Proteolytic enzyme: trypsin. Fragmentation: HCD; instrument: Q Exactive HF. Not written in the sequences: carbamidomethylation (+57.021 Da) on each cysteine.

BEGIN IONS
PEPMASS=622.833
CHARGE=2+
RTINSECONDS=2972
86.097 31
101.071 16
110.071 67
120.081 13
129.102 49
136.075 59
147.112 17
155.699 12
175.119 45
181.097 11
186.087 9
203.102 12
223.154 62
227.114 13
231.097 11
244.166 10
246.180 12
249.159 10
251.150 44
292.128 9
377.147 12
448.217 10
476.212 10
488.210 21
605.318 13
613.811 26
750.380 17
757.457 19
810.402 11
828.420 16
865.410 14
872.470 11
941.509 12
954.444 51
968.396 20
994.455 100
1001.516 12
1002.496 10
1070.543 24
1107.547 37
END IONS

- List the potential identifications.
  1. SREDVQLIER: 0.99

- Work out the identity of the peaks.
  86.097 imm L/I | 101.071 imm Q | 175.119 y1 | 227.114 b2-NH3 | 488.210 b4 | 757.457 y6 | 810.402 b7-H2O | 828.420 b7 | 872.470 y7 | 941.509 b8 | 1001.516 y8 | 1070.543 b9

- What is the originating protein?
  Phosphoenolpyruvate synthase (ppsA, A0A380BLJ8, Shewanella algae), residues 337 to 346 (not unique: other genes encoding it, 1).

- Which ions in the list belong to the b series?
  b4, b7, b8 and b9.

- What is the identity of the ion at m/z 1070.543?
  m/z 1070.543 is b9: the first 9 residues (SREDVQLIE), charge 1+.

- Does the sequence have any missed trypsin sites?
  Missed cleavages: 1; C-terminal to R2.